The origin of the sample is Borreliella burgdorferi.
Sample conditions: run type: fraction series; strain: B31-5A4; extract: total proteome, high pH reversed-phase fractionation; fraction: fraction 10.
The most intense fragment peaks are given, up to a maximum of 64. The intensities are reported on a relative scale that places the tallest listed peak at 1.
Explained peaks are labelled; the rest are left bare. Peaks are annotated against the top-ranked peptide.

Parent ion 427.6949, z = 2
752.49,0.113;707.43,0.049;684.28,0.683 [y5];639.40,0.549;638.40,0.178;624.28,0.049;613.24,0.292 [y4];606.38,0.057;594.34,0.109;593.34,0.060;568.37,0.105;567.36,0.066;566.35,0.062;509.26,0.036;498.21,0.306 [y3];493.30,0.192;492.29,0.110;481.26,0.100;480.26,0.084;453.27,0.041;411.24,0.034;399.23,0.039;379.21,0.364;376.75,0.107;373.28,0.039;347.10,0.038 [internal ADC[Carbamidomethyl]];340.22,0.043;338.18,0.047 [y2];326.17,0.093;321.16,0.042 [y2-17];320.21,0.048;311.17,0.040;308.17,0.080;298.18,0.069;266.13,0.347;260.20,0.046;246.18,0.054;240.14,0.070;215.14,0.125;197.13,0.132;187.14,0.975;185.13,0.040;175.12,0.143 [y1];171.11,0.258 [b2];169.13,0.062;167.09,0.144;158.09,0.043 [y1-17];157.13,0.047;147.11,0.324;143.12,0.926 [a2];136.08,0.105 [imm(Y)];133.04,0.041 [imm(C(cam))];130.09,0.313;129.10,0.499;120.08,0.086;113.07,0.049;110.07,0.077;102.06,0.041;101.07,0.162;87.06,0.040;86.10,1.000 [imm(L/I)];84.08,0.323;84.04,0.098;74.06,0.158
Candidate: GLADC[Carbamidomethyl]YR [99%]
Modified residues: carbamidomethylation on C5 | Molecular formula: C35H55N11O12S | Theoretical neutral mass: 853.3752 Da | Bond coverage: 5 of 6 | Residues whose order the peaks leave open: G1-L2